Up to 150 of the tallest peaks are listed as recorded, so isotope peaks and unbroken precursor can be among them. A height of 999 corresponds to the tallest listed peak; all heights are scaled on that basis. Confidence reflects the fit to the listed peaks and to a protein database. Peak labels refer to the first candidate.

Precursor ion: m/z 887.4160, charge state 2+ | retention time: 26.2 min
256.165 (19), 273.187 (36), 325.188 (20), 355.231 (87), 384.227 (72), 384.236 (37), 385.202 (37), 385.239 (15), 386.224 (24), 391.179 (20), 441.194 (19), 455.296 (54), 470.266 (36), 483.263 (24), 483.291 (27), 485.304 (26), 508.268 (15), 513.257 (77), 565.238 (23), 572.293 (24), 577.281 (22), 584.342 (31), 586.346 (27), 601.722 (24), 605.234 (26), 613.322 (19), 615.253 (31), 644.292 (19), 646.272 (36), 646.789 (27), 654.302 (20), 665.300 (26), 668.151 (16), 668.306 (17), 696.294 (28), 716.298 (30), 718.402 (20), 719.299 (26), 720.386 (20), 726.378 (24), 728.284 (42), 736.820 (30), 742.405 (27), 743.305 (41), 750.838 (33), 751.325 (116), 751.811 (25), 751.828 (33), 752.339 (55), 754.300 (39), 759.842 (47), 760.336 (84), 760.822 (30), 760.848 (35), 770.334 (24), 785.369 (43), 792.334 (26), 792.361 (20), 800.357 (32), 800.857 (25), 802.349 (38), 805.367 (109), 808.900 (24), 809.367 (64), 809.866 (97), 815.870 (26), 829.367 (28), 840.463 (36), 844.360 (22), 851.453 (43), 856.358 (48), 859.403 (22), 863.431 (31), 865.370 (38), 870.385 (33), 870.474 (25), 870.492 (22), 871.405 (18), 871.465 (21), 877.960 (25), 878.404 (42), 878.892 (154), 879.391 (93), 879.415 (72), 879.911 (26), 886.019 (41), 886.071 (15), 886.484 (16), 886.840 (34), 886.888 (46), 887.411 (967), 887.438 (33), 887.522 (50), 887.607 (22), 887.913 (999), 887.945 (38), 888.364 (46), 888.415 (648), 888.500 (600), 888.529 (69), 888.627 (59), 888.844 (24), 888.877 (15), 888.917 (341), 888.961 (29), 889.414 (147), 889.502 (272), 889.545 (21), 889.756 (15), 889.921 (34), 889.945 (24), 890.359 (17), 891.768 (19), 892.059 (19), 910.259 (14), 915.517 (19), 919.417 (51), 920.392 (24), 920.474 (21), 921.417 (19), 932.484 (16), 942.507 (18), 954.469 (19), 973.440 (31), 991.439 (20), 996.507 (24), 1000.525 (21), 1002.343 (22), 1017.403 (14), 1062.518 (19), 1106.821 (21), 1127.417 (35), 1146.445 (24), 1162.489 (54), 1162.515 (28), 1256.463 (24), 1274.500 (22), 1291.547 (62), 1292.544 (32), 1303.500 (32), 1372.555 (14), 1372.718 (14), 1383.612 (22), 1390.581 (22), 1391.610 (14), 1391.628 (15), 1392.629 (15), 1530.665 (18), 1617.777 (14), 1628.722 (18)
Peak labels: b3 256.165, b4 384.227, a5 455.296, b5 483.291, y4 508.268, y10++ 646.272, y5 668.306, b7 726.378, y12-H2O++ 750.838, y12-NH3++ 751.325, y12-NH3++ iso1 751.828, y12++ 759.842, y13-H2O++ 800.357, y13-H2O++ iso1 800.857, y6 805.367, y13++ 809.367, y13++ iso1 809.866, precursor-H2O++ 878.404, precursor-NH3++ 878.892, precursor-NH3++ iso1 879.391, precursor++ 887.411, y7 919.417, y9 1162.489, y10-NH3 1274.500, y10 1291.547, y10 iso1 1292.544, y11 1390.581
Peptide: GVVQVENENHC(+57.02)DFVK (0.99)
Modifications: carbamidomethylation on C11
Elemental formula: C75H116N22O26S
Error: +1.3 ppm
Bonds covered: 10 of 14
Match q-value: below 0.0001
Measured neutral mass: 1772.817 Da
Termini: one end was not made by the enzyme

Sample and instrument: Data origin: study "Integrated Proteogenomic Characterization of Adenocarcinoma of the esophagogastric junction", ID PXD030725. The sample was sourced from Homo sapiens. Sample conditions: material: esophagogastric junction tissue. Proteins were cut into peptides with trypsin. Instrument of acquisition: autoflex.